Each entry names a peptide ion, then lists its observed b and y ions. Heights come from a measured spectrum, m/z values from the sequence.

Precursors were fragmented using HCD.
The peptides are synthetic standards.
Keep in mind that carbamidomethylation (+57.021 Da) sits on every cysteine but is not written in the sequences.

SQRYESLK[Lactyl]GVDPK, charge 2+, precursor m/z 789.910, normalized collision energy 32
<peaks>
mz 147.113 intensity 145 y1
mz 244.166 intensity 1000 y2
mz 359.193 intensity 71 y3
mz 372.199 intensity 20 b3
mz 458.261 intensity 6 y4
mz 515.282 intensity 15 y5
mz 532.772 intensity 6 b8(2+)
mz 535.262 intensity 1 b4
mz 561.283 intensity 15 b9(2+)
mz 664.305 intensity 18 b5
mz 668.331 intensity 6 b11(2+)
mz 715.398 intensity 10 y6
mz 751.337 intensity 1 b6
mz 828.483 intensity 5 y7
mz 864.421 intensity 26 b7
mz 915.515 intensity 1 y8
mz 1044.557 intensity 6 y9
mz 1064.537 intensity 22 b8
mz 1121.559 intensity 6 b9
mz 1220.627 intensity 32 b10
mz 1335.654 intensity 567 b11
</peaks>

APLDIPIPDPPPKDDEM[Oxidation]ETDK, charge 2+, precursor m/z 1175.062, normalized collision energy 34
<peaks>
mz 147.113 intensity 90 y1
mz 169.097 intensity 141 b2
mz 282.181 intensity 138 b3
mz 397.208 intensity 1000 b4
mz 510.292 intensity 542 b5
mz 607.345 intensity 104 b6
mz 709.311 intensity 145 y12(2+)
mz 720.429 intensity 89 b7
mz 1417.615 intensity 549 y12
</peaks>

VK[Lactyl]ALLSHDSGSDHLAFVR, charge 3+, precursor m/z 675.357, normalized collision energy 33
<peaks>
mz 175.119 intensity 237 y1
mz 274.187 intensity 59 y2
mz 300.192 intensity 661 b2
mz 371.229 intensity 544 b3
mz 371.722 intensity 111 y6(2+)
mz 421.256 intensity 153 y3
mz 484.313 intensity 63 b4
mz 492.293 intensity 434 y4
mz 544.778 intensity 92 y10(2+)
mz 597.397 intensity 31 b5
mz 602.291 intensity 159 y11(2+)
mz 605.377 intensity 256 y5
mz 670.821 intensity 579 y12(2+)
mz 710.347 intensity 55 b13(2+)
mz 714.337 intensity 779 y13(2+)
mz 742.436 intensity 424 y6
mz 770.879 intensity 387 y14(2+)
mz 827.421 intensity 354 y15(2+)
mz 857.463 intensity 91 y7
mz 862.939 intensity 1000 y16(2+)
mz 936.515 intensity 32 b8
mz 944.495 intensity 94 y8
mz 962.997 intensity 252 y17(2+)
mz 1001.516 intensity 220 y9
mz 1088.548 intensity 512 y10
mz 1203.575 intensity 677 y11
mz 1282.627 intensity 90 b12
mz 1340.634 intensity 143 y12
mz 1427.666 intensity 189 y13
mz 1540.750 intensity 27 y14
</peaks>

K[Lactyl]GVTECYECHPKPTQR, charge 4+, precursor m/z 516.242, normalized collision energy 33
<peaks>
mz 175.119 intensity 248 y1
mz 251.143 intensity 29 y4(2+)
mz 258.145 intensity 199 b2
mz 294.155 intensity 79 b5(2+)
mz 303.178 intensity 42 y2
mz 357.213 intensity 350 b3
mz 363.716 intensity 94 y6(2+)
mz 404.225 intensity 30 y3
mz 432.246 intensity 142 y7(2+)
mz 458.261 intensity 179 b4
mz 501.278 intensity 411 y4
mz 512.261 intensity 15 y8(2+)
mz 587.304 intensity 285 b5
mz 629.373 intensity 72 y5
mz 726.426 intensity 1000 y6
mz 910.398 intensity 36 b7
</peaks>

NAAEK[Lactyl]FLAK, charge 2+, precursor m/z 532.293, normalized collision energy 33
<peaks>
mz 147.113 intensity 373 y1
mz 186.087 intensity 555 b2
mz 218.150 intensity 337 y2
mz 257.124 intensity 185 b3
mz 331.234 intensity 288 y3
mz 339.713 intensity 12 y5(2+)
mz 386.167 intensity 22 b4
mz 404.234 intensity 29 y6(2+)
mz 439.753 intensity 37 y7(2+)
mz 475.271 intensity 14 y8(2+)
mz 478.302 intensity 376 y4
mz 586.283 intensity 22 b5
mz 678.419 intensity 423 y5
mz 807.461 intensity 642 y6
mz 878.498 intensity 1000 y7
mz 949.535 intensity 189 y8
</peaks>

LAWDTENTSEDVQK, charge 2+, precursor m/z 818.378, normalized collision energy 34
<peaks>
mz 147.113 intensity 599 y1
mz 185.128 intensity 344 b2
mz 275.171 intensity 463 y2
mz 374.240 intensity 326 y3
mz 489.267 intensity 292 y4
mz 705.341 intensity 651 y6
mz 806.389 intensity 337 y7
mz 920.432 intensity 1000 y8
mz 1049.475 intensity 375 y9
mz 1150.522 intensity 597 y10
mz 1265.549 intensity 982 y11
mz 1451.629 intensity 254 y12
</peaks>

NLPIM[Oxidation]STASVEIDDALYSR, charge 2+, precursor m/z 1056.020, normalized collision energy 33
<peaks>
mz 175.119 intensity 185 y1
mz 228.134 intensity 190 b2
mz 262.151 intensity 150 y2
mz 325.187 intensity 292 b3
mz 425.214 intensity 209 y3
mz 438.271 intensity 30 b4
mz 538.298 intensity 111 y4
mz 585.307 intensity 27 b5
mz 609.336 intensity 597 y5
mz 634.312 intensity 23 y11(2+)
mz 672.339 intensity 18 b6
mz 724.362 intensity 495 y6
mz 773.386 intensity 19 b7
mz 839.389 intensity 362 y7
mz 844.423 intensity 30 b8
mz 942.456 intensity 155 y17(2+)
mz 952.473 intensity 368 y8
mz 998.998 intensity 24 y18(2+)
mz 1081.516 intensity 839 y9
mz 1180.584 intensity 404 y10
mz 1267.616 intensity 1000 y11
mz 1338.654 intensity 740 y12
mz 1439.701 intensity 438 y13
mz 1526.733 intensity 651 y14
mz 1673.769 intensity 171 y15
mz 1786.853 intensity 24 y16
mz 1883.906 intensity 49 y17
</peaks>

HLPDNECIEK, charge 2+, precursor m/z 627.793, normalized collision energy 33
<peaks>
mz 147.113 intensity 35 y1
mz 251.150 intensity 728 b2
mz 276.155 intensity 28 y2
mz 353.661 intensity 19 b6(2+)
mz 389.239 intensity 18 y3
mz 463.230 intensity 6 b4
mz 502.721 intensity 47 y8(2+)
mz 549.270 intensity 75 y4
mz 559.263 intensity 13 y9(2+)
mz 577.273 intensity 6 b5
mz 678.313 intensity 23 y5
mz 706.315 intensity 25 b6
mz 792.356 intensity 102 y6
mz 866.346 intensity 38 b7
mz 907.383 intensity 41 y7
mz 979.430 intensity 16 b8
mz 1004.435 intensity 1000 y8
mz 1108.473 intensity 12 b9
mz 1117.519 intensity 70 y9
</peaks>

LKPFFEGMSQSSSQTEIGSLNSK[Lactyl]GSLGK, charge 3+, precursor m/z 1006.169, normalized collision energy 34
<peaks>
mz 147.113 intensity 435 y1
mz 170.123 intensity 90 b3(2+)
mz 204.134 intensity 361 y2
mz 242.186 intensity 152 b2
mz 317.218 intensity 174 y3
mz 404.250 intensity 145 y4
mz 461.272 intensity 214 y5
mz 661.388 intensity 186 y6
mz 681.367 intensity 183 y13(2+)
mz 748.420 intensity 146 y7
mz 862.463 intensity 460 y8
mz 1062.579 intensity 284 y10
mz 1119.600 intensity 1000 y11
mz 1232.684 intensity 362 y12
mz 1462.775 intensity 223 y14
</peaks>

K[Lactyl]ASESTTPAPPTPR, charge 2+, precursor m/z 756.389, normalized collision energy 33
<peaks>
mz 175.119 intensity 185 y1
mz 272.160 intensity 319 b2
mz 359.193 intensity 225 b3
mz 470.272 intensity 56 y4
mz 488.235 intensity 50 b4
mz 567.325 intensity 542 y5
mz 575.267 intensity 32 b5
mz 638.362 intensity 58 y6
mz 735.415 intensity 1000 y7
mz 836.462 intensity 279 y8
mz 937.510 intensity 231 y9
mz 1024.542 intensity 420 y10
mz 1153.585 intensity 215 y11
mz 1240.606 intensity 648 b12
mz 1240.617 intensity 648 y12
mz 1311.654 intensity 181 y13
</peaks>

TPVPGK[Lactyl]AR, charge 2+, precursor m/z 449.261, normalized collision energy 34
<peaks>
mz 175.119 intensity 147 y1
mz 199.108 intensity 203 b2
mz 246.156 intensity 14 y2
mz 298.176 intensity 988 b3
mz 300.677 intensity 175 y5(2+)
mz 395.229 intensity 21 b4
mz 446.272 intensity 12 y3
mz 452.250 intensity 32 b5
mz 503.294 intensity 70 y4
mz 600.346 intensity 1000 y5
mz 699.415 intensity 116 y6
mz 796.468 intensity 21 y7
</peaks>

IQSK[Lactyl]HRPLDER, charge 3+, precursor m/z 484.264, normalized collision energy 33
<peaks>
mz 175.119 intensity 241 y1
mz 242.150 intensity 93 b2
mz 304.162 intensity 1000 y2
mz 461.746 intensity 51 y7(2+)
mz 561.804 intensity 91 y8(2+)
mz 605.320 intensity 756 y9(2+)
mz 629.325 intensity 91 y5
mz 669.350 intensity 556 y10(2+)
</peaks>

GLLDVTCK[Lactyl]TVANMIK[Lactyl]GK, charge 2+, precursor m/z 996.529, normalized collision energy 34
<peaks>
mz 147.113 intensity 1000 y1
mz 171.113 intensity 338 b2
mz 204.134 intensity 148 y2
mz 284.197 intensity 68 b3
mz 399.224 intensity 191 b4
mz 404.250 intensity 394 y3
mz 517.334 intensity 154 y4
mz 762.418 intensity 176 y6
mz 833.455 intensity 149 y7
</peaks>

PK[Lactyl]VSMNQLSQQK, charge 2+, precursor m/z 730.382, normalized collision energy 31
<peaks>
mz 147.113 intensity 320 y1
mz 275.171 intensity 82 y2
mz 298.176 intensity 1000 b2
mz 365.184 intensity 57 b6(2+)
mz 397.245 intensity 544 b3
mz 403.230 intensity 51 y3
mz 429.213 intensity 139 b7(2+)
mz 484.277 intensity 106 b4
mz 490.262 intensity 309 y4
mz 529.271 intensity 79 b9(2+)
mz 532.264 intensity 15 y9(2+)
mz 593.300 intensity 45 b10(2+)
mz 603.346 intensity 142 y5
mz 615.317 intensity 106 b5
mz 681.856 intensity 7 y11(2+)
mz 729.360 intensity 37 b6
mz 845.448 intensity 176 y7
mz 857.419 intensity 77 b7
mz 970.503 intensity 34 b8
mz 976.488 intensity 80 y8
mz 1063.520 intensity 392 y9
mz 1162.589 intensity 526 y10
mz 1362.705 intensity 7 y11
</peaks>